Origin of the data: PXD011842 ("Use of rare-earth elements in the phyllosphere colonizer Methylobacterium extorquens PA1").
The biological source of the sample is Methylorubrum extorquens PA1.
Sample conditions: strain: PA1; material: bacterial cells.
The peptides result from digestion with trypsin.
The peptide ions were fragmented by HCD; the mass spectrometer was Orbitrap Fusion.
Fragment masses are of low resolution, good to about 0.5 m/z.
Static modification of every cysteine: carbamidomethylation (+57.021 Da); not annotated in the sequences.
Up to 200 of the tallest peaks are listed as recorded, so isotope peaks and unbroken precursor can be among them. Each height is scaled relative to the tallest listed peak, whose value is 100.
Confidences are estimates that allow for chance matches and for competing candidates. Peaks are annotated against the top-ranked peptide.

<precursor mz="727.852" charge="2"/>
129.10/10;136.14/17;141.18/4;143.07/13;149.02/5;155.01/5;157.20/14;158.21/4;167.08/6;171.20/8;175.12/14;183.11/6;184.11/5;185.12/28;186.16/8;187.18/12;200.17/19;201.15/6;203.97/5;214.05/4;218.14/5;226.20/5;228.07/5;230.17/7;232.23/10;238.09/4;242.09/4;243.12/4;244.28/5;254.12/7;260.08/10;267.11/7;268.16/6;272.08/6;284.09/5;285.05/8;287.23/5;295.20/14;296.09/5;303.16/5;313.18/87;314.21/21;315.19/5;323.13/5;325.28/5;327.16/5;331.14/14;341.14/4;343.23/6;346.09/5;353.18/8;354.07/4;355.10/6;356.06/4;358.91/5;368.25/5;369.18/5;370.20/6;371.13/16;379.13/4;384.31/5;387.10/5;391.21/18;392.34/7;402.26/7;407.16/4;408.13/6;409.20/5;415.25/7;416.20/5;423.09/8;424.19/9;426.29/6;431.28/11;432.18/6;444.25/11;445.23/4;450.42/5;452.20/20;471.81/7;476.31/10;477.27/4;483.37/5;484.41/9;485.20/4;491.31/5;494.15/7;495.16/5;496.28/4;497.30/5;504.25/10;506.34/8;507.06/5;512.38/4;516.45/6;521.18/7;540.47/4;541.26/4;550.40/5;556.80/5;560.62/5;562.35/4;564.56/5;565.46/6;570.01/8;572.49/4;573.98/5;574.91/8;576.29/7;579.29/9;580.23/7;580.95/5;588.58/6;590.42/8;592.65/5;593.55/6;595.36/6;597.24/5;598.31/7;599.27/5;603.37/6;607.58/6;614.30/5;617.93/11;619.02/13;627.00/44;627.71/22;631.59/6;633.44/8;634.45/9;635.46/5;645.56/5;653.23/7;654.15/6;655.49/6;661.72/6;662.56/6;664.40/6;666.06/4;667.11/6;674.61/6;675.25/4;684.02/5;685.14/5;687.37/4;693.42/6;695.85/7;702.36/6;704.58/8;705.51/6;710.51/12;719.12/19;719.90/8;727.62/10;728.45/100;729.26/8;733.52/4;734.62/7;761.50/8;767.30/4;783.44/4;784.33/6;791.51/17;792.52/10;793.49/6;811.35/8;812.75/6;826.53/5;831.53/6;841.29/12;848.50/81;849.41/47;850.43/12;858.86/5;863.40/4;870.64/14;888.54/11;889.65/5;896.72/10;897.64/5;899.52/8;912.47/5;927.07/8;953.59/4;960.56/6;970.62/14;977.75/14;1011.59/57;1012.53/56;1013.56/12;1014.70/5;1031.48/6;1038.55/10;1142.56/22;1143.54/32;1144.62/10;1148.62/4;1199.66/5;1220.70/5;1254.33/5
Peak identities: 175.12 -> y1+ +R; 391.21 -> y3+ +SE; 504.25 -> y4+ +I; 633.44 -> y5+ +E; 791.51 -> y7+ +GT; 848.50 -> y8+ +G; 1011.59 -> y9+ +Y; 506.34 -> y9++; 1142.56 -> y10+ +M; 185.12 -> b2+ +IA; 313.18 -> b3+ +Q; 444.25 -> b4+ +M; 664.40 -> b6+ +YG; 627.00 -> y11-H2O++; 295.20 -> b3-H2O+; 426.29 -> b4-H2O+; 157.20 -> a2+; 579.29 -> a5+; 719.12 -> prec-H2O++; 136.14 -> imm Y; 392.34 -> y3+ M+1; 445.23 -> b4+ M+1; 792.52 -> y7+ M+1; 849.41 -> y8+ M+1
Best hit: IAQMYGGTEISER
How sure: 99%
Lower-ranked matches: -
Modified residues: none | Molecular formula: C61H99N17O22S | Theoretical neutral mass: 1453.6871 Da | Intensity explained: 29% | Cleavages seen: 9 of 12 | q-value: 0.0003 | Protein match: CTP synthase (pyrG, B7KUU9) | Residues: 453-465 | Organism: Methylorubrum extorquens | Observed mass: 1453.689 Da | Order not shown by the fragments: I1-A2, G7-T8, S11-E12